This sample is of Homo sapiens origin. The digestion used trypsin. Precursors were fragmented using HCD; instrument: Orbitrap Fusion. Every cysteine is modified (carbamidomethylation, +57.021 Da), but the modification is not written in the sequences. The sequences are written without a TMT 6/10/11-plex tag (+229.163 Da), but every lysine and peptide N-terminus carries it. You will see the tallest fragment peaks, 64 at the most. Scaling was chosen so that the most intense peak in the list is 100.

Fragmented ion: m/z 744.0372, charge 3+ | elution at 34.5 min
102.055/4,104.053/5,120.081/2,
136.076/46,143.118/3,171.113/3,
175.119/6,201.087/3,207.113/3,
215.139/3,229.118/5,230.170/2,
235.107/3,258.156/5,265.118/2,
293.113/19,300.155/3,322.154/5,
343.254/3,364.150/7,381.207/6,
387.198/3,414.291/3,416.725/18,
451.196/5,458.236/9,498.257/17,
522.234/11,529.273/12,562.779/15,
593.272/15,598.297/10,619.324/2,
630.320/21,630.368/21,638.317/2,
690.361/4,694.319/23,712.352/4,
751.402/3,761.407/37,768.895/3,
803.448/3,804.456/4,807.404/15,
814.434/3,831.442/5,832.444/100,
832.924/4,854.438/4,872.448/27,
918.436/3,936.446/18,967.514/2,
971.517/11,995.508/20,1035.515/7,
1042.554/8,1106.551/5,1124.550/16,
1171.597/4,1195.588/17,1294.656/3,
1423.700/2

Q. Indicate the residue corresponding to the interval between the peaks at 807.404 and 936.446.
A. The residue matching the gap of 129.042 is glutamate (E), residue mass 129.043.

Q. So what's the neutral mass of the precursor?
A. Take the m/z, subtract 1.00728, multiply what remains by 3, and you get 2229.090 Da.

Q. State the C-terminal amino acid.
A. Arginine, symbol R.

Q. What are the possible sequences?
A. IASEMAYEAVELTAAEM[Oxidation]R
Assignment confidence: 99%

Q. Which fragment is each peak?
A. 102.055 -> imm E, 104.053 -> imm M, 136.076 -> imm Y, 143.118 -> AV-CO internal, 171.113 -> AV internal, 175.119 -> y1, 201.087 -> EA internal, 207.113 -> AY-CO internal, 215.139 -> LT internal, 229.118 -> VE internal, 230.170 -> tag ion, 235.107 -> AY internal, 258.156 -> y2-CH4SO, 265.118 -> YE-CO internal, 293.113 -> YE internal, 300.155 -> EAV internal, 322.154 -> y2, 343.254 -> b1, 364.150 -> AYE internal, 387.198 -> y3-CH4SO, 414.291 -> b2, 451.196 -> y3, 458.236 -> y4-CH4SO, 522.234 -> y4, 529.273 -> y5-CH4SO, 593.272 -> y5, 630.320 -> y6-CH4SO, 630.368 -> b4, 694.319 -> y6, 761.407 -> b5, 807.404 -> y7, 814.434 -> b6-H2O, 832.444 -> b6, 872.448 -> y8-CH4SO, 918.436 -> y8-H2O, 936.446 -> y8, 967.514 -> a7, 971.517 -> y9-CH4SO, 995.508 -> b7, 1035.515 -> y9, 1042.554 -> y10-CH4SO, 1106.551 -> y10, 1124.550 -> b8, 1171.597 -> y11-CH4SO, 1195.588 -> b9, 1294.656 -> b10, 1423.700 -> b11